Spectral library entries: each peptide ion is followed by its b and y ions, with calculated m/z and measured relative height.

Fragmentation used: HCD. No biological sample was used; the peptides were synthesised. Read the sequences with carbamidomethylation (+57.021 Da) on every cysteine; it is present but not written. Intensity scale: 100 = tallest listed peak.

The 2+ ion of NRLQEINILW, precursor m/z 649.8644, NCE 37
(205.097,35) = y1; (271.151,4) = b2; (318.181,16) = y2; (321.172,6) = b5^2; (377.714,2) = b6^2
(384.235,4) = b3; (434.735,2) = b7^2; (491.277,7) = b8^2; (512.294,11) = b4; (641.337,38) = b5
(754.421,18) = b6; (868.464,100) = b7; (981.548,38) = b8; (1094.632,13) = b9

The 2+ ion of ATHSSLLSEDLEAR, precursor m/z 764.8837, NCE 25
(175.119,5) = y1; (246.156,9) = y2; (310.151,18) = b3; (375.199,3) = y3; (397.183,18) = b4
(484.215,11) = b5; (488.283,8) = y4; (597.299,21) = b6; (603.310,8) = y5; (642.309,9) = b12^2
(678.841,100) = y12^2; (710.383,21) = b7; (729.365,13) = y13^2; (732.352,9) = y6; (797.415,5) = b8
(819.384,43) = y7; (932.468,36) = y8; (1041.485,9) = b10; (1045.552,20) = y9; (1132.584,34) = y10
(1154.569,4) = b11; (1219.616,43) = y11; (1283.611,5) = b12; (1356.675,3) = y12

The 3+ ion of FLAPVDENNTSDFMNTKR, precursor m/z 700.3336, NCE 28
(175.119,9) = y1; (261.160,58) = b2; (303.214,2) = y2; (332.197,16) = b3; (398.710,4) = y6^2
(518.305,7) = y4; (649.345,5) = y5; (664.307,4) = y11^2; (728.828,7) = y12^2; (786.341,24) = y13^2
(796.413,11) = y6; (835.876,15) = y14^2; (884.402,100) = y15^2; (886.430,4) = b8; (911.440,15) = y7
(919.921,67) = y16^2; (976.463,4) = y17^2; (998.472,11) = y8; (1099.520,5) = y9; (1213.563,2) = y10
(1327.606,2) = y11; (1571.675,2) = y13

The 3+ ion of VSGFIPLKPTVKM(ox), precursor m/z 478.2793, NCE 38
(166.053,50) = y1; (187.108,42) = b2; (244.129,5) = b3; (294.148,56) = y2; (296.162,7) = y5^2
(360.210,13) = y6^2; (391.198,3) = b4; (393.217,14) = y3; (416.752,1) = y7^2; (465.278,64) = y8^2
(494.264,6) = y4; (521.820,6) = y9^2; (591.317,100) = y5; (719.412,22) = y6; (832.496,9) = y7
(929.549,72) = y8; (1040.614,2) = b10; (1042.633,2) = y9

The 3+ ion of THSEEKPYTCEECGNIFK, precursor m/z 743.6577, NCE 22
(147.113,3) = y1; (239.114,46) = b2; (294.181,6) = y2; (326.146,4) = b3; (486.725,1) = b8^2
(537.249,2) = b9^2; (578.330,1) = y5; (584.231,2) = b5; (617.264,5) = b10^2; (629.266,1) = y10^2
(681.785,3) = b11^2; (712.326,1) = b6; (746.306,5) = b12^2; (759.324,6) = y12^2; (823.371,3) = y13^2
(867.403,3) = y7; (887.892,5) = y14^2; (911.854,7) = b15^2; (952.414,10) = y15^2; (968.396,8) = b16^2
(995.930,100) = y16^2; (996.445,88) = y8; (1041.930,3) = b17^2; (1156.476,4) = y9; (1257.524,2) = y10
(1517.640,3) = y12

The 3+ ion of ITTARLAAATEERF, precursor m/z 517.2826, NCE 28
(215.139,14) = b2; (322.187,2) = y2; (341.164,4) = y5^2; (399.745,2) = b8^2; (451.230,8) = y3
(580.273,8) = y4; (582.312,1) = y10^2; (617.831,6) = y11^2; (668.354,100) = y12^2; (681.320,11) = y5
(718.878,81) = y13^2; (727.446,3) = b7; (752.357,7) = y6; (798.483,4) = b8; (823.394,5) = y7
(869.520,4) = b9; (894.432,1) = y8

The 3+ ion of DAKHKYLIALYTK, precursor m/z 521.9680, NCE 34
(147.113,50) = y1; (187.071,12) = b2; (248.160,58) = y2; (262.658,2) = y4^2; (290.664,22) = b5^2
(298.176,2) = y5^2; (354.718,3) = y6^2; (372.195,37) = b6^2; (411.224,56) = y3; (428.737,82) = b7^2
(452.225,7) = b4; (485.279,51) = b8^2; (520.798,28) = b9^2; (524.308,34) = y4; (556.839,7) = y9^2
(577.340,31) = b10^2; (580.320,14) = b5; (595.345,100) = y5; (625.369,22) = y10^2; (658.872,8) = b11^2
(689.416,8) = y11^2; (708.429,50) = y6; (724.935,1) = y12^2; (743.383,10) = b6; (821.513,20) = y7
(856.468,11) = b7; (969.552,2) = b8; (984.576,8) = y8; (1040.589,3) = b9; (1112.671,2) = y9
(1153.673,2) = b10

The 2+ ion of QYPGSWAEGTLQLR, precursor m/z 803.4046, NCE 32
(175.119,13) = y1; (288.203,6) = y2; (292.129,15) = b2; (389.182,2) = b3; (416.262,7) = y3
(529.346,7) = y4; (630.393,7) = y5; (657.844,71) = y12^2; (687.415,45) = y6; (739.375,7) = y13^2
(816.457,40) = y7; (887.495,58) = y8; (919.394,1) = b8; (1073.574,27) = y9; (1160.606,14) = y10
(1217.627,22) = y11; (1314.680,100) = y12